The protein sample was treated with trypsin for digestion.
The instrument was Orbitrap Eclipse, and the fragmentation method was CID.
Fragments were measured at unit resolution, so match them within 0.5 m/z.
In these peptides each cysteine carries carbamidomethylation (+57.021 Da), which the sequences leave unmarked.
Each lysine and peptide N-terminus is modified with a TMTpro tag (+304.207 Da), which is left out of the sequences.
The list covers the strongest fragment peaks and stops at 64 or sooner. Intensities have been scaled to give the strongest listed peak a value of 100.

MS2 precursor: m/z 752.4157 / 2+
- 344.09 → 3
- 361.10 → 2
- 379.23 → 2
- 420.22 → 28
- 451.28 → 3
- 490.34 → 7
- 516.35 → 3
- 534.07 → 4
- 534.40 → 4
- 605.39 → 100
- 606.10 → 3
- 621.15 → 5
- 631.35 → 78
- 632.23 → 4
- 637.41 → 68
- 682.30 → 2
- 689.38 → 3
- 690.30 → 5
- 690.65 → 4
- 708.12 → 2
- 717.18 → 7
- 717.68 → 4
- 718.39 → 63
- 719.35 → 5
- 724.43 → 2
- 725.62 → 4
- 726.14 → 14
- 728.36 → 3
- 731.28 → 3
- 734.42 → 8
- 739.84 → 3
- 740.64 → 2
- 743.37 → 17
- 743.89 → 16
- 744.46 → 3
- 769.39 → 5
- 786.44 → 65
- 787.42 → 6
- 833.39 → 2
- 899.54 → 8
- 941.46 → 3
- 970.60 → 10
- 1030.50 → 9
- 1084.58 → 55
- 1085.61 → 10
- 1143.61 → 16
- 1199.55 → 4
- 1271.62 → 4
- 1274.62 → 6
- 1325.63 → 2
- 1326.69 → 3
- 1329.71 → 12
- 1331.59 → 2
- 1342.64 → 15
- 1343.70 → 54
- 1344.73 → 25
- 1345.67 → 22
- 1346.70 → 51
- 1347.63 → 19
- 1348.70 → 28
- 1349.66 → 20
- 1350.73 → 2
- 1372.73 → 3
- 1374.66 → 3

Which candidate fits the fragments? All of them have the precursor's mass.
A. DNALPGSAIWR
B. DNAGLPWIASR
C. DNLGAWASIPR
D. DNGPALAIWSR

DNALPGSAIWR, labeled A. Matching the b and y ions to the spectrum gives 14 for A, 8 for B, 5 for C and 6 for D.

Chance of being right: 99%
Fragment assignments: 344.09 is y2-NH3; 361.10 is y2; 420.22 is b1; 516.35 is b2-H2O; 605.39 is b3; 689.38 is y6; 718.39 is b4; 719.35 is b4 iso1; 743.37 is precursor-H2O++; 769.39 is y7-NH3; 786.44 is y7; 899.54 is y8; 941.46 is b7-H2O; 970.60 is y9; 1030.50 is b8; 1084.58 is y10; 1085.61 is y10 iso1; 1143.61 is b9; 1329.71 is b10